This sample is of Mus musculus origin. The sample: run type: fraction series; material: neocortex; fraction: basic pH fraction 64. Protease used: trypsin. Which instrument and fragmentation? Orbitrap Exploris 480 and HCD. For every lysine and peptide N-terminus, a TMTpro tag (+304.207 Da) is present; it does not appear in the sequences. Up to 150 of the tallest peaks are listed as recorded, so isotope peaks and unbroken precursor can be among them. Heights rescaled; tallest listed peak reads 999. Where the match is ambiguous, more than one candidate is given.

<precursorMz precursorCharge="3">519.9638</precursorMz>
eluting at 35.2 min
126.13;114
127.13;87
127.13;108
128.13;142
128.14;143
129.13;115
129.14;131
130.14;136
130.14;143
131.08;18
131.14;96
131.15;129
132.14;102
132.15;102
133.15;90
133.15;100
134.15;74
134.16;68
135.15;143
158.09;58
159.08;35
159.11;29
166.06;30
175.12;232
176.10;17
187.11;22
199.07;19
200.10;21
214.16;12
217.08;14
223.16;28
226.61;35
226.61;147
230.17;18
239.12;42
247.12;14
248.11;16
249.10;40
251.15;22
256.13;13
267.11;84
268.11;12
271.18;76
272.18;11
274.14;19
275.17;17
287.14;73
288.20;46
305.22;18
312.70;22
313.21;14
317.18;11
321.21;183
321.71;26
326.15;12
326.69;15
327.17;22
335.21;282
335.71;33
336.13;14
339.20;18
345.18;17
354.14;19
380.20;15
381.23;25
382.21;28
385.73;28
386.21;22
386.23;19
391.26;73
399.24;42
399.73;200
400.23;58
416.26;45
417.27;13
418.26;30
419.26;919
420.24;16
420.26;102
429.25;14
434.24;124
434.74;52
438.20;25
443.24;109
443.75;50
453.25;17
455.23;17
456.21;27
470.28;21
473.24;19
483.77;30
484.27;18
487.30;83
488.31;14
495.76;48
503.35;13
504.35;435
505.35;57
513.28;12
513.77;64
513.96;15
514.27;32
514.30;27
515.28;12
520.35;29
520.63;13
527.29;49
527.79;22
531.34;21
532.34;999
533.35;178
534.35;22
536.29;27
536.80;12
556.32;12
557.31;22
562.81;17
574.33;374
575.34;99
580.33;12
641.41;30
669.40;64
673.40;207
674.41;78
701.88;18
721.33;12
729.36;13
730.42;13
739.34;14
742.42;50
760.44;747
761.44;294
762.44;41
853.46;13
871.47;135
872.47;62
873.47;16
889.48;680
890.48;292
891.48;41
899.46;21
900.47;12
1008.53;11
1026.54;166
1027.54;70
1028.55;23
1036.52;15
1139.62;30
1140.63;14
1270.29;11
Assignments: {"175.12": "y1 +R", "288.20": "y2 +I", "416.26": "y3 +Q", "487.30": "y4 +A", "574.33": "y5 +S", "673.40": "y6 +V", "760.44": "y7 +S", "889.48": "y8 +E", "1026.54": "y9 +H", "513.77": "y9^2+", "1139.62": "y10 +I", "419.26": "b1 +N", "532.34": "b2 +I", "669.40": "b3 +H", "335.21": "b3^2+", "399.73": "b4^2+ +E", "443.24": "b5^2+ +S", "536.29": "b7^2+ +VS", "158.09": "y1-NH3", "271.18": "y2-NH3", "399.24": "y3-NH3", "470.28": "y4-NH3", "556.32": "y5-H2O", "557.31": "y5-NH3", "742.42": "y7-H2O", "871.47": "y8-H2O", "1008.53": "y9-H2O", "326.69": "b3-NH3^2+", "434.24": "b5-H2O^2+", "483.77": "b6-H2O^2+", "527.29": "b7-H2O^2+", "562.81": "b8-H2O^2+", "391.26": "a1", "504.35": "a2", "641.41": "a3", "513.96": "prec-H2O^3+", "131.08": "int SA-CO", "159.08": "int SA", "159.11": "int SV-CO", "187.11": "int SV", "199.07": "int ES-H2O", "200.10": "int AQ", "217.08": "int ES", "223.16": "int IH-CO", "239.12": "int HE-CO", "249.10": "int HE-H2O", "251.15": "int IH", "256.13": "int SVS-H2O", "267.11": "int HE", "274.14": "int SVS", "287.14": "int SAQ", "336.13": "int HES-H2O", "345.18": "int SVSA", "354.14": "int HES", "380.20": "int IHE", "386.21": "int VSAQ", "305.22": "intact tag", "126.13": "tag reporter", "127.13": "tag reporter", "127.13": "tag reporter", "128.13": "tag reporter", "128.14": "tag reporter", "129.13": "tag reporter", "129.14": "tag reporter", "130.14": "tag reporter", "130.14": "tag reporter", "131.14": "tag reporter", "131.15": "tag reporter", "132.14": "tag reporter", "132.15": "tag reporter", "133.15": "tag reporter", "133.15": "tag reporter", "134.15": "tag reporter", "134.16": "tag reporter", "135.15": "tag reporter", "268.11": "int HE 13C", "272.18": "y2-NH3 13C", "335.71": "b3^2+ 13C", "400.23": "b4^2+ 13C", "417.27": "y3 13C", "420.26": "b1 13C", "434.74": "b5-H2O^2+ 13C", "443.75": "b5^2+ 13C", "484.27": "b6-H2O^2+ 13C", "488.31": "y4 13C", "505.35": "a2 13C", "514.27": "y9^2+ 13C", "514.30": "prec-H2O^3+ 13C", "527.79": "b7-H2O^2+ 13C", "533.35": "b2 13C", "534.35": "b2 13C2", "536.80": "b7^2+ 13C", "575.34": "y5 13C", "674.41": "y6 13C", "761.44": "y7 13C", "762.44": "y7 13C2", "872.47": "y8-H2O 13C", "873.47": "y8-H2O 13C2", "890.48": "y8 13C", "891.48": "y8 13C2", "1027.54": "y9 13C", "1028.55": "y9 13C2", "1140.63": "y10 13C"}
Leading candidate: NIHESVSAQIR (firm)
Modified residues: only the fixed ones | Molecular formula: C60[13C]7H113N19[15N]2O21 | Theoretical neutral mass: 1556.8595 Da | Precursor mass error: +6.4 ppm | Explained intensity: 90% | Bond coverage: 10 of 10 | Neutral mass: 1556.870 Da | Residues whose order the peaks leave open: none